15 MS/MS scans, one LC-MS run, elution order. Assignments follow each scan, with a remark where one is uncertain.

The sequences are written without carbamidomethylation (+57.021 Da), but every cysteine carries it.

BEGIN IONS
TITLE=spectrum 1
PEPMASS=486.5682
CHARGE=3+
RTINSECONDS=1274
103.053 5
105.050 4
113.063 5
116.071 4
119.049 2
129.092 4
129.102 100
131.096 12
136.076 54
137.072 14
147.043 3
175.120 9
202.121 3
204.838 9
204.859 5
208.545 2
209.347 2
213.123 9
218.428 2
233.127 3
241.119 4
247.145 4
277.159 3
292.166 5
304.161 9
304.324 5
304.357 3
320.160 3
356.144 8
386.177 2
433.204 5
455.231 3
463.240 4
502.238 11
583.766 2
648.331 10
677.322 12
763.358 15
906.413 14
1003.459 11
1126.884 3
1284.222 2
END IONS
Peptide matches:
1. YKYPE[Methyl]DSKEER (prob. 90%)
Calculated mass: 1456.6834 Da
Bond coverage: 8 of 10
Measured neutral mass: 1456.683 Da
Assigned peaks:
Y immonium: 136.076
y1: 175.120
int PE[Methyl]-CO: 213.123
int PE[Methyl]: 241.119
b2: 292.166
y2: 304.161
int PE[Methyl]D: 356.144
y3: 433.204
b3: 455.231
y8 2+: 502.238
y9 2+: 583.766
y5: 648.331
b5-H2O: 677.322
y6: 763.358
y7: 906.413
y8: 1003.459

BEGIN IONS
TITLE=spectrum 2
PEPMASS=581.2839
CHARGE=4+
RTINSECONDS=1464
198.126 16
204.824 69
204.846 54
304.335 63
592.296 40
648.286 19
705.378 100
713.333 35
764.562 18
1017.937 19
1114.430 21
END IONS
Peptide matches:
1. KDTSESPGDSSSKNPVITDQTK with an M+1 precursor (prob. 60%)
Measured neutral mass: 2321.106 Da (M+1 peak)
Assigned peaks:
y5: 592.296
b6: 648.286
y6: 705.378

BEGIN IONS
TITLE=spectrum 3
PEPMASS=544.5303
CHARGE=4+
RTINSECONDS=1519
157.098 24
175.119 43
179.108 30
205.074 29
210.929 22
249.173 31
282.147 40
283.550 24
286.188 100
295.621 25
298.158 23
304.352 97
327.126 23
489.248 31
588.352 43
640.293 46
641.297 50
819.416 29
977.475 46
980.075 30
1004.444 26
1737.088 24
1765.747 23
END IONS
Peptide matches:
1. RLQAQHQDPPSPSQEQSIK with an M+1 precursor (prob. 60%)
Measured neutral mass: 2174.092 Da (M+1 peak)
Assigned peaks:
b8 2+: 489.248
y7: 819.416
b8: 977.475

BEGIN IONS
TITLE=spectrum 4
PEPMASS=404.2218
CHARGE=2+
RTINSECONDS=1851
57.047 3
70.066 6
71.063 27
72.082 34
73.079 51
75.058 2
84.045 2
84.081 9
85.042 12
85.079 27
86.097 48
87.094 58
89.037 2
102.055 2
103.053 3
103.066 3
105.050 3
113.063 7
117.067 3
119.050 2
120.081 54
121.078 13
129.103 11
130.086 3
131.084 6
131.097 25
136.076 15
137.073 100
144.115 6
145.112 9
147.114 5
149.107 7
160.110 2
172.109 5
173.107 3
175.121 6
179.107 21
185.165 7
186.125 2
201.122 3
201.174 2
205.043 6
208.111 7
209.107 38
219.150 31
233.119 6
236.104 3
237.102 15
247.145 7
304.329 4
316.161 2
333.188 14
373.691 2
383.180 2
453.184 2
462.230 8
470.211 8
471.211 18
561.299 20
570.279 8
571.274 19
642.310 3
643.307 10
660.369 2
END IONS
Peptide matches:
1. FVVEGSR[Methyl] (prob. 65%)
Measured neutral mass: 806.429 Da
Assigned peaks:
V immonium: 72.082
E-H2O immonium: 84.045
E immonium: 102.055
F immonium: 120.081
y1-NH3: 172.109
a2: 219.150
b2: 247.145
y3-NH3: 316.161
y3: 333.188
y4: 462.230
y5: 561.299
y6: 660.369

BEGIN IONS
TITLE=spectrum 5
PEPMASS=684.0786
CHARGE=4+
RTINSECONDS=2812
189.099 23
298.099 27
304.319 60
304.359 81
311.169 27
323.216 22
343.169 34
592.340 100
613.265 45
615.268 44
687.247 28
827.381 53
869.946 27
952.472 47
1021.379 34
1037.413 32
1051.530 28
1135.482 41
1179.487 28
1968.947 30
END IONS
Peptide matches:
1. HCINQHEPVNYAFAVGSTDPYKGK with an M+1 precursor (prob. 60%)
Measured neutral mass: 2732.285 Da (M+1 peak)
Assigned peaks:
b2: 298.099
int PVN: 311.169
y5: 592.340
b10 2+: 615.268
y9: 952.472
y10: 1051.530

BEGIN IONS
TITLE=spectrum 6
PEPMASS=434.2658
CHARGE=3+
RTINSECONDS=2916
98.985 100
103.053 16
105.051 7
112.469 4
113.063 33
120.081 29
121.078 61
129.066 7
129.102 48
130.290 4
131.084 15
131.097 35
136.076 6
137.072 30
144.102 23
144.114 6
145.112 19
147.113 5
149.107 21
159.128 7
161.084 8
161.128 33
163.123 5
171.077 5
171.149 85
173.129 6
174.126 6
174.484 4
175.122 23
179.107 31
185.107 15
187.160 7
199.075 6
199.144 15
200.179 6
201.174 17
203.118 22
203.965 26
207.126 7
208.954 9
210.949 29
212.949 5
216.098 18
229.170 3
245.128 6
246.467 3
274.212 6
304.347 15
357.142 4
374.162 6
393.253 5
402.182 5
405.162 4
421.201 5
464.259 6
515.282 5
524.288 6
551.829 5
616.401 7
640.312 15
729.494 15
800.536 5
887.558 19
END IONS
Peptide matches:
1. VVTNSAIKD[Methyl]VLK (prob. 40%)
2. VVTNSAIKDVLK[Methyl] (prob. 15%)
3. VVTNSAIK[Methyl]DVLK (prob. 10%)
Measured neutral mass: 1299.776 Da
Assigned peaks for the first candidate:
y1-H2O: 129.102
y1: 147.113
a2: 171.149
b2: 199.144
y10 2+: 551.829
y5: 616.401
y6: 729.494
y7: 800.536
y8: 887.558

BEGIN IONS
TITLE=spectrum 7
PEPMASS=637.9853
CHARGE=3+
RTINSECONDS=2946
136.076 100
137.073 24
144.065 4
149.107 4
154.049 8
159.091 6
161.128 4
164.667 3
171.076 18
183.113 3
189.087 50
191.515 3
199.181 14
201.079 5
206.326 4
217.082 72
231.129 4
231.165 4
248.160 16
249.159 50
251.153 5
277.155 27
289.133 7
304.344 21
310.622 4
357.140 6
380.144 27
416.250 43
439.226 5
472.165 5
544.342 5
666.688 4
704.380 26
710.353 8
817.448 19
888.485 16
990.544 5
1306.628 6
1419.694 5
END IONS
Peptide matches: no peptide assigned
Measured neutral mass: 1910.934 Da

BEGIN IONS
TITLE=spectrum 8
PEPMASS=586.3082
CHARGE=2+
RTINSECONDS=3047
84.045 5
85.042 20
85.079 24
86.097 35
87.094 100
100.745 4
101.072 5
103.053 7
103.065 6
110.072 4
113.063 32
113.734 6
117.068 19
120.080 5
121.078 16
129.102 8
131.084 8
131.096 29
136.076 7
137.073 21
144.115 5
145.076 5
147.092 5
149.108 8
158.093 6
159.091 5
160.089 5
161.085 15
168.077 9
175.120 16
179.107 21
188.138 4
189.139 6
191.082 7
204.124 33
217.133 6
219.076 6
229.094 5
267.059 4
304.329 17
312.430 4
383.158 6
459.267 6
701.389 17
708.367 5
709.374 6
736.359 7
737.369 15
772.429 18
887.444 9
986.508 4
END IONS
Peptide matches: unknown
Measured neutral mass: 1170.602 Da

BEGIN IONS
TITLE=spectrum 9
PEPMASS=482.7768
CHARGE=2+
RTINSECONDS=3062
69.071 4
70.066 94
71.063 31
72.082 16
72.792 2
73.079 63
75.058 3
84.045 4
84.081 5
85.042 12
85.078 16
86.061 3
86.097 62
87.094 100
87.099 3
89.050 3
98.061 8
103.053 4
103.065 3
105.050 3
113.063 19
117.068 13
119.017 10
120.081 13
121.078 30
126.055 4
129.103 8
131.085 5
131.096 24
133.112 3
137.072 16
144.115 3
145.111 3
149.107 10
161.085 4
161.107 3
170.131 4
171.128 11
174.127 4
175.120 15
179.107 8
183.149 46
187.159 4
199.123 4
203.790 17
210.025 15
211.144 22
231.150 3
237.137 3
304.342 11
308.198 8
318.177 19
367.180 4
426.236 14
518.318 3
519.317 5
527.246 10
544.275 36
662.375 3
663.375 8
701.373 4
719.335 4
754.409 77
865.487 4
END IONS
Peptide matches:
1. LPPIPEE[Methyl]R (prob. 85%)
Calculated mass: 963.5389 Da
Bond coverage: 6 of 7
Measured neutral mass: 963.539 Da
Assigned peaks:
P immonium: 70.066
E-H2O immonium: 84.045
L/I immonium: 86.097
L/I immonium isotope: 87.099
y1: 175.120
a2: 183.149
b2: 211.144
b3: 308.198
y2: 318.177
y7 2+: 426.236
y4-NH3: 527.246
y4: 544.275
y6: 754.409

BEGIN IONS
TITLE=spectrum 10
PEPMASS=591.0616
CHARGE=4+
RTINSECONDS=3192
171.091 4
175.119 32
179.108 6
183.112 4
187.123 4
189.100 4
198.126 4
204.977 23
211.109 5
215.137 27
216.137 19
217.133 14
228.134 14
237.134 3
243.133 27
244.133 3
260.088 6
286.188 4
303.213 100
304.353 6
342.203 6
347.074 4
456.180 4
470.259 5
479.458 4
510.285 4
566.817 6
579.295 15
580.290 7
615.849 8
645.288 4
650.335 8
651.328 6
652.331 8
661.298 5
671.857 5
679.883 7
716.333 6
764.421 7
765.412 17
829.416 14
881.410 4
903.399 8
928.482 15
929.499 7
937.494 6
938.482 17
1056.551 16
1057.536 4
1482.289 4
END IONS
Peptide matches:
1. LEVQSSSGDVQVIAFERPDKR with an M+1 precursor (prob. 90%)
Calculated mass: 2359.2132 Da
Bond coverage: 8 of 20
Measured neutral mass: 2360.217 Da (M+1 peak)
Assigned peaks:
y1: 175.119
a2: 215.137
int VQ: 228.134
b2: 243.133
int SGD: 260.088
y2-NH3: 286.188
y2: 303.213
b3: 342.203
b4: 470.259
y10 2+: 615.849
y11 2+: 679.883
b9: 903.399
y7-H2O: 929.499

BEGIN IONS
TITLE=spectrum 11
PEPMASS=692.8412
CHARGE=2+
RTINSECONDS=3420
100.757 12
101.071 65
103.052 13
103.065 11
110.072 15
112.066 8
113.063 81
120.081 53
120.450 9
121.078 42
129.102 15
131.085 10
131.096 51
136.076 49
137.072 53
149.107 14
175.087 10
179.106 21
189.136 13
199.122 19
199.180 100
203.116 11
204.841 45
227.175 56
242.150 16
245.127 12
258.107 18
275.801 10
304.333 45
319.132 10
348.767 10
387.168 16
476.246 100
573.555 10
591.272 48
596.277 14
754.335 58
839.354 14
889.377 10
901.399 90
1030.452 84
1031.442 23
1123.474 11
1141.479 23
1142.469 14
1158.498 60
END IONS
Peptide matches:
1. ILQEFYDTGER[Methyl] (prob. 60%)
2. ILQEFYDTGE[Methyl]R (prob. 25%)
Measured neutral mass: 1383.668 Da
Assigned peaks for the first candidate:
Q immonium: 101.071
F immonium: 120.081
Y immonium: 136.076
y1: 189.136
a2: 199.180
b2: 227.175
int LQ: 242.150
int QE: 258.107
y4: 476.246
y5: 591.272
y6: 754.335
y7: 901.399
y8: 1030.452
y9-NH3: 1141.479
y9: 1158.498

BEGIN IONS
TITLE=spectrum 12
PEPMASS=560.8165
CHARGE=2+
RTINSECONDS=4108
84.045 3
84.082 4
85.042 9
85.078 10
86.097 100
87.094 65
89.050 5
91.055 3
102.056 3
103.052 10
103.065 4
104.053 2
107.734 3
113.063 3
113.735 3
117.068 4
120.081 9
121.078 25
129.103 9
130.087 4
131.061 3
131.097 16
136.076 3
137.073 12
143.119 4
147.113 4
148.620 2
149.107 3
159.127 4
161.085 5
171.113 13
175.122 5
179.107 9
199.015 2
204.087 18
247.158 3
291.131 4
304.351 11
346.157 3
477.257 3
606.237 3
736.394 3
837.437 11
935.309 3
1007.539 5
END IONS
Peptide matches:
1. LGLTE[Methyl]FEAVK (prob. 35%)
2. LGLTEFE[Methyl]AVK (prob. 35%)
Measured neutral mass: 1119.618 Da
Assigned peaks for the first candidate:
E-H2O immonium: 84.045
K-NH3 immonium: 84.082
L/I immonium: 86.097
E immonium: 102.056
F immonium: 120.081
y1-H2O: 129.103
y1-NH3: 130.087
a2: 143.119
y1: 147.113
b2: 171.113
y6: 736.394
y7: 837.437
y9: 1007.539

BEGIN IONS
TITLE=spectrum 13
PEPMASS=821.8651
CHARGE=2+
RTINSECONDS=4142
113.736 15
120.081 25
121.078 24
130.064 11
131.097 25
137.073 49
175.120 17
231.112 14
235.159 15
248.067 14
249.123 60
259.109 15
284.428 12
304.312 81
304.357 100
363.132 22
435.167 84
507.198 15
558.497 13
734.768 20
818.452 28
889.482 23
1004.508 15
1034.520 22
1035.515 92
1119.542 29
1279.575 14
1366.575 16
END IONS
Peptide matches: unassigned
Measured neutral mass: 1641.716 Da

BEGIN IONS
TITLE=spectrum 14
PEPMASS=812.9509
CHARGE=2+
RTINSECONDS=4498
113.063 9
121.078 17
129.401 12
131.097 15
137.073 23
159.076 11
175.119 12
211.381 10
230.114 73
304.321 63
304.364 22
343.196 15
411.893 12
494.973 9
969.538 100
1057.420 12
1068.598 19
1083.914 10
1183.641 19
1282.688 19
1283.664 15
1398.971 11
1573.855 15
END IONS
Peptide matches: none found
Measured neutral mass: 1623.887 Da

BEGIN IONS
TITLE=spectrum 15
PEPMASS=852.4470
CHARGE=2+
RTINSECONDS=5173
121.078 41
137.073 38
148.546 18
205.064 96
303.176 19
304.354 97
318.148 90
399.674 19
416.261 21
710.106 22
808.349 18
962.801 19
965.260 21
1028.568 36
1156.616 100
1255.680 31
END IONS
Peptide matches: unknown
Measured neutral mass: 1702.879 Da

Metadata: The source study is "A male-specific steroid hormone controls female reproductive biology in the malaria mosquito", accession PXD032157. Species of origin: Anopheles gambiae str. PEST. Atria dissected in ammonium bicarbonate, split into supernatant and pellet; RapiGest, DTT/iodoacetamide, trypsin digestion, MCX SPE; 180-min nanoLC-MS/MS DDA on C12 column, Q Exactive HF; two analytical replicates; NSAF quantification. The sample: material: female atrium (lower reproductive tract); treatment: mated to unlabelled male; time: 24 hours post-mating; extract: pellet (insoluble fraction). Digestion enzyme: trypsin. Acquisition: HCD on Q Exactive HF.